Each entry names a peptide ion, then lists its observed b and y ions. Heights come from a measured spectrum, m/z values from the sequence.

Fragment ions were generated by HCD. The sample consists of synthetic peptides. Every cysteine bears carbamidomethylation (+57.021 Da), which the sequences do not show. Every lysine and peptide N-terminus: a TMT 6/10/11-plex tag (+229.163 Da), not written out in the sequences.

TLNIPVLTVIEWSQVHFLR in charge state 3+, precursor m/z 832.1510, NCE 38
175.119 9 y1
286.669 1 y4 2+
288.203 4 y2
331.218 4 b1
435.271 7 y3
444.302 6 b2
536.788 1 y8 2+
558.345 55 b3
572.330 12 y4
671.429 100 b4
768.482 4 b5
799.457 7 y6
867.550 36 b6
886.489 21 y7
980.634 8 b7
1072.569 27 y8
1081.682 6 b8
1180.750 2 b9
1201.611 26 y9
1293.834 1 b10
1314.695 22 y10
1413.764 6 y11
1422.877 1 b11
1514.811 8 y12
1627.896 2 y13

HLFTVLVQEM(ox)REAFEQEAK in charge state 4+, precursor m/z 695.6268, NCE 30
224.160 2 y2 2+
314.194 5 b3 2+
352.711 4 y4 2+
364.718 26 b4 2+
367.229 8 b1
376.276 58 y1
414.252 49 b5 2+
447.313 100 y2
470.795 44 b6 2+
480.313 12 b2
520.329 14 b7 2+
576.355 58 y3
576.982 6 b12 3+
584.358 5 b8 2+
600.661 4 b13 3+
627.382 11 b3
648.879 7 b9 2+
704.414 29 y4
722.397 3 b10 2+
728.429 22 b4
742.374 11 y10 2+
800.448 4 b11 2+
806.896 15 y11 2+
827.498 38 b5
833.457 15 y5
864.969 15 b12 2+
870.925 36 y12 2+
900.487 53 b13 2+
920.459 28 y13 2+
940.582 31 b6
974.022 42 b14 2+
977.001 11 y14 2+
1038.543 46 b15 2+
1102.572 11 b16 2+

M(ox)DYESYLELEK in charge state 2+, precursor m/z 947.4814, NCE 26
376.276 100 y1
377.206 29 b1
492.233 76 b2
505.318 50 y2
618.402 65 y3
655.296 17 b3
747.445 46 y4
784.339 41 b4
860.529 31 y5
871.370 12 b5
1023.592 25 y6
1034.434 16 b6
1110.624 43 y7
1147.518 23 b7
1239.667 26 y8
1276.561 31 b8
1389.645 17 b9
1402.730 87 y9
1517.757 31 y10
1518.687 42 b10

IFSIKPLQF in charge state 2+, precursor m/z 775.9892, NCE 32
166.086 10 y1
294.145 6 y2
343.254 68 b1
490.323 17 b2
504.282 13 y4
524.352 74 b5 2+
577.355 16 b3
629.420 54 b7 2+
690.439 19 b4
693.450 100 b8 2+
861.540 39 y5
974.624 9 y6
1047.697 44 b5
1061.656 31 y7
1208.724 72 y8

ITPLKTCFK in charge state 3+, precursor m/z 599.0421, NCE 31
343.254 44 b1
376.276 9 y1
444.302 31 b2
506.352 21 b5 2+
523.344 11 y2
556.876 10 b6 2+
571.344 12 y5 2+
627.886 5 y6 2+
636.891 12 b7 2+
654.439 6 b4
676.412 85 y7 2+
683.375 12 y3
710.425 7 b8 2+
726.936 100 y8 2+
784.422 19 y4